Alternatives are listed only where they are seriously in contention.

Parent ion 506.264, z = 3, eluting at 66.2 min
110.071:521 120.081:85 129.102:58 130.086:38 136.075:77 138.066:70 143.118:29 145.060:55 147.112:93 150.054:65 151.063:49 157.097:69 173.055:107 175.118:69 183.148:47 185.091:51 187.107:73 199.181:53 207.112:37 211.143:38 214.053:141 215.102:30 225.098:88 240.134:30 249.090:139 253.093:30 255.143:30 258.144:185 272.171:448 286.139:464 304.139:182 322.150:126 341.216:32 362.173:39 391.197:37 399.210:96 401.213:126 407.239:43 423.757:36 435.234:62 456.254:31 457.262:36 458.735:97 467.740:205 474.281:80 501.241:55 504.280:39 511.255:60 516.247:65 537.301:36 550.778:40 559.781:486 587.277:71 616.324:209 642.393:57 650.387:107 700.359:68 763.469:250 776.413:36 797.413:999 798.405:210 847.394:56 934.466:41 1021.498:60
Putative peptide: DGLLPSHPLADEPR, probability 99%
Explained intensity: 69%; Source protein: Uncharacterized protein (AXG93_3556s1030, A0A176WJB8); Protein's organism: Marchantia polymorpha; Precursor neutral mass: 1515.770 Da
Explained peaks: 175.118 y_1+, 272.171 y_2+, 401.213 y_3+, 587.277 y_5+, 700.359 y_6+, 797.413 y_7+, 399.210 y_7++, 934.466 y_8+, 467.740 y_8++, 1021.498 y_9+, 511.255 y_9++, 559.781 y_10++, 616.324 y_11++, 173.055 b_2+, 286.139 b_3+, 255.143 y_2-NH3+, 458.735 y_8-H2O++, 550.778 y_10-H2O++, 145.060 a_2+, 258.144 a_3+, 157.097 internal PS-CO, 183.148 internal LP-CO, 185.091 internal PS, 211.143 internal LP, 225.098 internal SH, 304.139 internal PSH-H2O, 322.150 internal PSH, 435.234 internal LPSH, 110.071 imm H

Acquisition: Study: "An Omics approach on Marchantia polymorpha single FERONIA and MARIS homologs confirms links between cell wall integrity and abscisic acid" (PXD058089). This one is from Marchantia polymorpha. Conditions of this sample: run type: fraction series; material: thallus with rhizoids; pooled conditions: Tak-1, Tak-2, Mpfer-1, Mpmri-1; extract: strong cation exchange fractionation; fraction: SCX fraction 7. Peptides were produced with trypsin as the protease. Peptides were fragmented with HCD and the spectra were recorded on Q Exactive Plus.